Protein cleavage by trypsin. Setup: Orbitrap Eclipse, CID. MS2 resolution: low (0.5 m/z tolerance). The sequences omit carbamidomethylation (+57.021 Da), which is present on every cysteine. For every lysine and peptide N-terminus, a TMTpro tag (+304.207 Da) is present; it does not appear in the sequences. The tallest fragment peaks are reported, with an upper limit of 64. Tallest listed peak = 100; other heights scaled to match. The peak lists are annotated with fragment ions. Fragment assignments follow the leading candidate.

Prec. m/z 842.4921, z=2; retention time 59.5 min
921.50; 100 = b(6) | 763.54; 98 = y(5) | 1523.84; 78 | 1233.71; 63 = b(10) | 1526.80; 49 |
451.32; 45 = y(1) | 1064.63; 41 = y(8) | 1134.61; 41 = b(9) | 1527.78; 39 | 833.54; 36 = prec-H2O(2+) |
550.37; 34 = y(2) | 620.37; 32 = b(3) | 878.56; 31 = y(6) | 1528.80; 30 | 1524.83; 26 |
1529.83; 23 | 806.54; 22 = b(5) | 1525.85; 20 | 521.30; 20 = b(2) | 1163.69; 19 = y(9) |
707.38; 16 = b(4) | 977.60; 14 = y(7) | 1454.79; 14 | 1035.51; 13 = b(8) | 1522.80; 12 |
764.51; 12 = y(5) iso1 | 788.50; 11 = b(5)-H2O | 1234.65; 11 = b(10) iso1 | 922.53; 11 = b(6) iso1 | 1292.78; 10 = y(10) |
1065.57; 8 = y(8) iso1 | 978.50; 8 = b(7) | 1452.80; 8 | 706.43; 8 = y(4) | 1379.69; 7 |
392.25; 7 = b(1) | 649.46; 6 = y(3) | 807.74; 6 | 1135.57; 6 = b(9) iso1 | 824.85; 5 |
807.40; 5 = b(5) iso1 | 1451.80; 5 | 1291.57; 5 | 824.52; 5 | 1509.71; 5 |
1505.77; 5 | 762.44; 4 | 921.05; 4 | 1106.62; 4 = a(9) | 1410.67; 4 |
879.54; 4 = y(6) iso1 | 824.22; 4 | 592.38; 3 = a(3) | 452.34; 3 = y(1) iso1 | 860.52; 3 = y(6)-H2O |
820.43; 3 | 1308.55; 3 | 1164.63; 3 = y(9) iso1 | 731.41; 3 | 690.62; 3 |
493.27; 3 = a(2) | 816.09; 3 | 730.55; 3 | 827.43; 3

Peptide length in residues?
11 residues.

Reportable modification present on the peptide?
No, there is none to report.

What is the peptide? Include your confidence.
SEVSVDGGVVK (99%)

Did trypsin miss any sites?
Zero.

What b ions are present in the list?
b1, b2, b3, b4, b5, b6, b7, b8, b9 and b10.

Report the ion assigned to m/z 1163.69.
That peak, m/z 1163.69, is y(9): the last 9 residues (VSVDGGVVK), charge 1+.